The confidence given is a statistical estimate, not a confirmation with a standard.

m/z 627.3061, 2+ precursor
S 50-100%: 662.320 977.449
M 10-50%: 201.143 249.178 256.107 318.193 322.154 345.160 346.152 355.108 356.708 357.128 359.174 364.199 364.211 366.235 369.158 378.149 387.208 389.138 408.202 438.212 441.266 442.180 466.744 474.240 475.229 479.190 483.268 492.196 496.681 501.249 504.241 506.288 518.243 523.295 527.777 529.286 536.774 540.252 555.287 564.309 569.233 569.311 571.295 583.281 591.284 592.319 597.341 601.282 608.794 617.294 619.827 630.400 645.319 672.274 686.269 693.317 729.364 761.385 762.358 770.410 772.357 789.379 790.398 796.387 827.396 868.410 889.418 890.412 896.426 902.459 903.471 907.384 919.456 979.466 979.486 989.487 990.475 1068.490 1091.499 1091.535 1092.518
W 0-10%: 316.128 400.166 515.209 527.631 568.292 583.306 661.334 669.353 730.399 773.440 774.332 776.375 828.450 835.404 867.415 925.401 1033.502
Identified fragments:
504.24  y4
591.28  y5
662.32  y6
761.39  y7
890.41  y8
977.45  y9
536.77  y10-H2O^2
645.32  b6-H2O
789.38  b8-H2O
Proposed sequence: YLSEVASGE[Carbamidomethyl]NK
Reliability: fair
Observed mass: 1252.598 Da

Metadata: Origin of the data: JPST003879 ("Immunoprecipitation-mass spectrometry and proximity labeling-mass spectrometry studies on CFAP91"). Sampled organism(s): Mus musculus. Conditions of this sample: method: nanoLC-MS/MS, timsTOF Pro. enzyme=trypsin.